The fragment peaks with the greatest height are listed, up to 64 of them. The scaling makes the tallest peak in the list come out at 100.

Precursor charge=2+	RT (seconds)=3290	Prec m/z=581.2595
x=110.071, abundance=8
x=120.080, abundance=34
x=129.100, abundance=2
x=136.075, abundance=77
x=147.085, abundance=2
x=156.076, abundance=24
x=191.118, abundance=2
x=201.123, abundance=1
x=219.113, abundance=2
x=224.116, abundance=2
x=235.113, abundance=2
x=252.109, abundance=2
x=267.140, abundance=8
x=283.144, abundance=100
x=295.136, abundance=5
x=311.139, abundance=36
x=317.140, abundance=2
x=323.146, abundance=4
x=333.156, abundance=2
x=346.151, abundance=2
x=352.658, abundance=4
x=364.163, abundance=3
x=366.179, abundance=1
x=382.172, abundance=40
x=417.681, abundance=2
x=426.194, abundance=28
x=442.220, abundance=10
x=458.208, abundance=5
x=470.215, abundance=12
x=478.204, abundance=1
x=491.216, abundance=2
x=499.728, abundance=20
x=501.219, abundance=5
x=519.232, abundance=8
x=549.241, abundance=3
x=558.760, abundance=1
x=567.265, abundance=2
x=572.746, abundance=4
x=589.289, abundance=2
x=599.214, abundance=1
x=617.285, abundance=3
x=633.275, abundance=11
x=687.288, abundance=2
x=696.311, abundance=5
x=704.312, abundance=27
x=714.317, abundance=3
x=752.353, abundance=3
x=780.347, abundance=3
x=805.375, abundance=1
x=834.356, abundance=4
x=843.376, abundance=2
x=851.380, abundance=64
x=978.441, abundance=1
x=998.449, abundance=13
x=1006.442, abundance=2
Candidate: YFFANHPEH
Est. probability: 99%
Theoretical neutral mass: 1160.5039 Da | Error: +0.4 ppm | Bonds covered: 7 of 8 | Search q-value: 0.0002 | Neutral mass: 1160.504 Da | Order not shown by the fragments: P7-E8
Peak annotations: a2 (283.14); Y immonium (136.08); y7 (851.38); y3 (382.17); b2 (311.14); F immonium (120.08); y7²⁺ (426.19); y6 (704.31); y1 (156.08); y8²⁺ (499.73); y8 (998.45); int. FANH (470.22); y5 (633.28); H immonium (110.07); y4 (519.23); b3 (458.21); y4-H2O (501.22); y7-NH3 (834.36); y6²⁺ (352.66); p-NH3²⁺ (572.75); int. ANH (323.15); y3-H2O (364.16); b6 (780.35); a6 (752.35); y7-NH3²⁺ (417.68); y5²⁺ (317.14); b8 (1006.44); int. NH (252.11); int. FA (219.11); y8-NH3²⁺ (491.22); int. FA-CO (191.12); int. FAN (333.16); y6-NH3 (687.29); int. NH-CO (224.12); int. FFA (366.18); int. NHPE (478.20); a8 (978.44)

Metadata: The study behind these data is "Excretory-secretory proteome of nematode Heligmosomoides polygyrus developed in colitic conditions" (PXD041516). Taxonomy: Heligmosomoides polygyrus bakeri. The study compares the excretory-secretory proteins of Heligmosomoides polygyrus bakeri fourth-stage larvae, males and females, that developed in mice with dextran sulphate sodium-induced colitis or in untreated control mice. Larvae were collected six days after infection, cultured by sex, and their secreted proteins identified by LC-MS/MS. Recorded for this sample: material: excretory-secretory products; time: L4 stage (6 days post infection). Protease for the digest: trypsin. MS used: LTQ Orbitrap Elite.